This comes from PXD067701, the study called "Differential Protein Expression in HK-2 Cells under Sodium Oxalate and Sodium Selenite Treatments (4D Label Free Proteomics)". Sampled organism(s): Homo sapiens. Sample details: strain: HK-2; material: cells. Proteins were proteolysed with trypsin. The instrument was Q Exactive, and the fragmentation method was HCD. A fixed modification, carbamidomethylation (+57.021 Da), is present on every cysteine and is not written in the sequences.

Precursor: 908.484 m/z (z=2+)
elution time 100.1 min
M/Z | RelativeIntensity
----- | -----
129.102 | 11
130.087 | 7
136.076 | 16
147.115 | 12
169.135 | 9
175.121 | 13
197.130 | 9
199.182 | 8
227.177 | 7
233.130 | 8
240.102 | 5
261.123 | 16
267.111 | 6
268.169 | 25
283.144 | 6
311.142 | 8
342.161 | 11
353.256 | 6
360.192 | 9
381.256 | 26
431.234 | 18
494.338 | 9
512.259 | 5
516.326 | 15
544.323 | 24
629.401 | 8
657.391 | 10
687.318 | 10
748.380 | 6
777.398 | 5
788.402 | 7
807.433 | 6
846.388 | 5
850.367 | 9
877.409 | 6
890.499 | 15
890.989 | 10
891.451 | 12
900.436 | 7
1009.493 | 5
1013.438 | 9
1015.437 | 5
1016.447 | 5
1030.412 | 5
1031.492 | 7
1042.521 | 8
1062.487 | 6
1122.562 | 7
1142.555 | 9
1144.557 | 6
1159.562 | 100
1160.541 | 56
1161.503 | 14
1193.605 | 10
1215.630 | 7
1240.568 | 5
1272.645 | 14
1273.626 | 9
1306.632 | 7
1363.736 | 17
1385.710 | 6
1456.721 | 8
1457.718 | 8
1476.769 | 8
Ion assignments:
  1159.562 y9
  544.323 b5
  431.234 b4
  261.123 b2
  136.076 Y immonium
  1272.645 y10
  147.115 y1
  129.102 y1-H2O
  657.391 b6
  360.192 b3
  1457.718 y12 isotope
  1456.721 y12
  629.401 a6
  233.130 a2
  130.087 y1-NH3
  1385.710 y11
  877.409 y6
  1062.487 y8
Match: YPVALIPGQFQEYYK [very high, 99%]
Modified residues: none; Elemental formula: C89H126N18O23; Calculated monoisotopic mass: 1814.9243 Da; Matched intensity: 38%; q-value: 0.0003; Protein match: PHD finger protein 10 (PHF10, Q8WUB8); Neutral mass: 1814.953 Da; Specificity: one end was not made by the enzyme; Stretches of unproven order: Y1-P2, G8-Q9, F10-Y14